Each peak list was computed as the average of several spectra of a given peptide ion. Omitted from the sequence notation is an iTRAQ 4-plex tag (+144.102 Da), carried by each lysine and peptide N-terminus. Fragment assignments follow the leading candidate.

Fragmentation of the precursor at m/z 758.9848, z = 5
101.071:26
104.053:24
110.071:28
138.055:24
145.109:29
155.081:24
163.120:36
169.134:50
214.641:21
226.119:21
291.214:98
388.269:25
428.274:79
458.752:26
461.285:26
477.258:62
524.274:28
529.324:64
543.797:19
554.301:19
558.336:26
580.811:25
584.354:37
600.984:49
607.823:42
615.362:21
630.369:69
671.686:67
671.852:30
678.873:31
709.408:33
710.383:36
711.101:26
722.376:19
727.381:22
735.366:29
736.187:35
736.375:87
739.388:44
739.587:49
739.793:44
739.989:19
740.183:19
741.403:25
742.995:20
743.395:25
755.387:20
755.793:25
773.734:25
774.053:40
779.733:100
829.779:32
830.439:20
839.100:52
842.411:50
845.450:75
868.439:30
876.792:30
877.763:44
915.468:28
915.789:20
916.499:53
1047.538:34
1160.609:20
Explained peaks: [(101.071, "Q immonium"), (104.053, "M immonium"), (110.071, "H immonium"), (145.109, "intact tag"), (214.641, "y2++"), (226.119, "int QP"), (291.214, "y1"), (428.274, "y2"), (458.752, "y7++"), (477.258, "b3"), (524.274, "y8++"), (529.324, "y3"), (543.797, "b9++"), (580.811, "y9++"), (607.823, "b10++"), (630.369, "y4"), (671.686, "b16+++"), (671.852, "b11++"), (678.873, "y11++"), (736.375, "b12++"), (739.388, "parent-H3PO4^5"), (739.587, "parent-H3PO4^5 iso1"), (739.793, "parent-H3PO4^5 iso2"), (739.989, "parent-H3PO4^5 iso3"), (741.403, "y5-NH3"), (755.387, "parent-H2O^5"), (774.053, "y19+++"), (842.411, "b14++"), (845.450, "y6"), (877.763, "b22+++"), (915.468, "b23+++"), (915.789, "b23+++ iso1"), (916.499, "y7"), (1047.538, "y8"), (1160.609, "y9")]
Possible identities:
1. GFQPSRPTAQQEPDGKPASS[+79.9663]PVIMASQTTHK: 0.75
2. GFQPSRPTAQQEPDGKPAS[+79.9663]SPVIMASQTTHK: 0.25
The peaks do not settle the modification site.
Protein: Coatomer subunit beta' (Copb2, O55029)
Residues: 841-871

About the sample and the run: Sample origin: Mus musculus. Fragmentation used: HCD.